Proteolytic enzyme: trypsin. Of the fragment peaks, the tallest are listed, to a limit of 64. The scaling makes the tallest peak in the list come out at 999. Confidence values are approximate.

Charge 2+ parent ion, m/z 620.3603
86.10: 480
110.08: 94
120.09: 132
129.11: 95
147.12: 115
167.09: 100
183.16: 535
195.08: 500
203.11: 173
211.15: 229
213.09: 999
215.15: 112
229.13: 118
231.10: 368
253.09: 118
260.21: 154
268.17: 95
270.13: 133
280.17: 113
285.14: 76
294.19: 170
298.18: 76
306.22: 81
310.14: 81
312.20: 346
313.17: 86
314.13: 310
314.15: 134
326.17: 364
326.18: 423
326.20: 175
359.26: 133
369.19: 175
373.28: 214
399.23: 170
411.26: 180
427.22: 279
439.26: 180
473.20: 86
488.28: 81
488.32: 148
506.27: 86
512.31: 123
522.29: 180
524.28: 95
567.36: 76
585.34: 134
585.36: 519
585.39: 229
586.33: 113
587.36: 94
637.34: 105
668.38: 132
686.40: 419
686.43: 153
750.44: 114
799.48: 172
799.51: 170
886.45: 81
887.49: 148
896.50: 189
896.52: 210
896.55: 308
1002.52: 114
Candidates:
1) ETLPITPDLLK: 99%
Modifications: none | Precursor error: -5.0 ppm | Cleavages seen: 8 of 10 | Protein match: L-seryl-tRNA(Sec) selenium transferase (selA, A0AAE7P966) | Precursor neutral mass: 1238.706 Da
Identified fragments:
  213.09 b_2-H2O
  585.36 y_5
  326.18 int(PDL)
  686.40 y_6
  231.10 b_2
  326.17 b_3-H2O
  312.20 int(TLP)
  314.13 int(TPD)
  896.55 y_8
  427.22 int(ITPD)
  373.28 y_3
  439.26 int(PDLL)
  203.11 a_2
  294.19 int(TLP-H2O)
  799.51 y_7
  260.21 y_2
  488.32 y_4
  668.38 y_6-H2O
  637.34 b_6-H2O
  524.28 int(PITPD)
  567.36 y_5-H2O